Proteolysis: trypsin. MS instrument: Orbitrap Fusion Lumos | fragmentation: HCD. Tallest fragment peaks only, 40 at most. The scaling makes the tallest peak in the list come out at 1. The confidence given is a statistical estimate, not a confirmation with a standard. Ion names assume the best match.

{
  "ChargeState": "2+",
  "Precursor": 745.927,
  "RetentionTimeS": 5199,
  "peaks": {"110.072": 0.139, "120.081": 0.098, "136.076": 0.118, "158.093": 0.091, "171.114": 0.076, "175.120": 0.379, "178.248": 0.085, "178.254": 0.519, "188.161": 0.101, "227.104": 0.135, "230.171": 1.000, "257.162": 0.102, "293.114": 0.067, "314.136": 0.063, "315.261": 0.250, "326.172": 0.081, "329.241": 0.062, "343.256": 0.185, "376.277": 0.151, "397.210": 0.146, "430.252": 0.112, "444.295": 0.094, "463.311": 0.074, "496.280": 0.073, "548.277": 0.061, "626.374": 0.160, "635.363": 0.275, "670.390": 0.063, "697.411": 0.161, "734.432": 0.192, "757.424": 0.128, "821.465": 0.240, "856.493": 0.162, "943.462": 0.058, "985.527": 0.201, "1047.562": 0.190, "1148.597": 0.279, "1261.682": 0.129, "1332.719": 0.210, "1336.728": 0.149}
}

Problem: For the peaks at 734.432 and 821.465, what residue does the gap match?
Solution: Peak-to-peak difference 87.033; matches serine (S), residue mass 87.032.

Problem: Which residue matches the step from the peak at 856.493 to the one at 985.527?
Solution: The difference is 129.034, which corresponds to glutamate (E), residue mass 129.043.

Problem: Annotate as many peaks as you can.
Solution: 136.08 -> imm Y, 158.09 -> y1-NH3, 171.11 -> int(VA), 175.12 -> y1, 227.10 -> int(PE), 230.17 -> tag ion, 257.16 -> y2-NH3, 293.11 -> int(YE), 314.14 -> int(SPE), 315.26 -> a1, 326.17 -> int(PEV), 343.26 -> b1, 397.21 -> int(PEVA), 444.30 -> y4, 496.28 -> int(PEVAV), 635.36 -> b3, 670.39 -> y6, 734.43 -> b4, 757.42 -> y7, 821.47 -> b5, 856.49 -> y8, 985.53 -> y9, 1047.56 -> b7, 1148.60 -> y10

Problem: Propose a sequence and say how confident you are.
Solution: [+229.1629]-LYEVSPEVAVR
Conf.: 99%

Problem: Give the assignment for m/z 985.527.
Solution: m/z 985.527 is due to y9, that is, the last 9 residues (EVSPEVAVR), charge 1+.

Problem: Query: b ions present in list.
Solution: b1, b3, b4, b5 and b7.